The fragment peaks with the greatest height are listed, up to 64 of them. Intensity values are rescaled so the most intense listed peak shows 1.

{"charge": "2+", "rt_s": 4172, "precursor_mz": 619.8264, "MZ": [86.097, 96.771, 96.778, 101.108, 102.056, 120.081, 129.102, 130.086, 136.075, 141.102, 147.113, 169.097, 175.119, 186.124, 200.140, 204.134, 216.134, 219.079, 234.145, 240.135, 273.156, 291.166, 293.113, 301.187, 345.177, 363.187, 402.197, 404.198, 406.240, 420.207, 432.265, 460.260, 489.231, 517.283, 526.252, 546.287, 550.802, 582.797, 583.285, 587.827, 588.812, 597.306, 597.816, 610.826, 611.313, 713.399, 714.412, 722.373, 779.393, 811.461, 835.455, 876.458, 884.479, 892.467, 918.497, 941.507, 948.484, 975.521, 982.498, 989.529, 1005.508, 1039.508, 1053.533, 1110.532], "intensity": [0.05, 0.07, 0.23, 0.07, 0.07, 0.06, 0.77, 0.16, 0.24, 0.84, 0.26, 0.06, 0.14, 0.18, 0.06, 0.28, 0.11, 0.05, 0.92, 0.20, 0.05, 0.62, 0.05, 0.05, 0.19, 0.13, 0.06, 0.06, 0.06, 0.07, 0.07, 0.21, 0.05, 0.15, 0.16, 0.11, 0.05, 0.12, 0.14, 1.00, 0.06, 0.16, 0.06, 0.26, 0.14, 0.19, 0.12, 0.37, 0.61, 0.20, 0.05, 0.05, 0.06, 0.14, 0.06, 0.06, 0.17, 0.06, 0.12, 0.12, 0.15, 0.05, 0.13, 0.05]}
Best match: [Carbamidomethyl]-KAM[Oxidation]LPVYESK 0.55 / K[Carbamidomethyl]AM[Oxidation]LPVYESK 0.30
These differ only in where the modification sits.
Observed mass: 1237.638 Da
Fragment annotation (best match): immonium L/I = 86.10 | immonium K = 101.11 | immonium E = 102.06 | y1-H2O = 129.10 | y1-NH3 = 130.09 | immonium Y = 136.08 | y1 = 147.11 | b1 = 186.12 | y2-H2O = 216.13 | y2 = 234.15 | b2-NH3 = 240.14 | y3-H2O = 345.18 | y3 = 363.19 | b3 = 404.20 | internal PVYE = 489.23 | b4 = 517.28 | y4 = 526.25 | parent-CH4SO++ = 587.83 | b5-NH3 = 597.31 | parent-H2O++ = 610.83 | parent-NH3++ = 611.31 | b6 = 713.40 | y6 = 722.37 | y7 = 835.46 | b7 = 876.46 | y8-CH4SO = 918.50 | b8-CH4SO = 941.51 | y8 = 982.50 | y9-CH4SO = 989.53 | b8 = 1005.51 | y9 = 1053.53

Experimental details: Enzymatic digestion was performed using trypsin. Acquisition: HCD on Q Exactive.